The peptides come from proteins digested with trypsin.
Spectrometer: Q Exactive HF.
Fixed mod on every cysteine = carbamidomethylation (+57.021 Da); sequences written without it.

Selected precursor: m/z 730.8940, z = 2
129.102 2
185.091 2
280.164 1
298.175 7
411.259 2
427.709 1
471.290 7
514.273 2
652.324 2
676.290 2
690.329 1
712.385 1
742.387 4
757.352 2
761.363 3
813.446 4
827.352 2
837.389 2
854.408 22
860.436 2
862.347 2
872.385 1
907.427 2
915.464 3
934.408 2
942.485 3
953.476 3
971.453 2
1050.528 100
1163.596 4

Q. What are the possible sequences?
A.
1. SPLLPVPNEGGAPGR - very high, 99%

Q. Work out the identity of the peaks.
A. y6+ 514.27; y8+ 757.35; y9+ 854.41; y9++ 427.71; y10+ 953.48; y11+ 1050.53; b2+ 185.09; b3+ 298.18; b4+ 411.26; y9-NH3+ 837.39; b3-H2O+ 280.16

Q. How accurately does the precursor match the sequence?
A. The m/z should be 730.8964 in theory, so the error is -3.3 ppm.

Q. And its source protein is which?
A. C2 Aida-type domain-containing protein (PPAR00522_LOCUS1287, A0A7S0UKK5, Polytomella parva), residues 210 to 224.

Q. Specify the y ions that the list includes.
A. y6, y8, y9, y10 and y11.

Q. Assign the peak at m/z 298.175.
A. The peak at m/z 298.175 is the ion b3+, which here means the first 3 residues (SPL), charge 1+.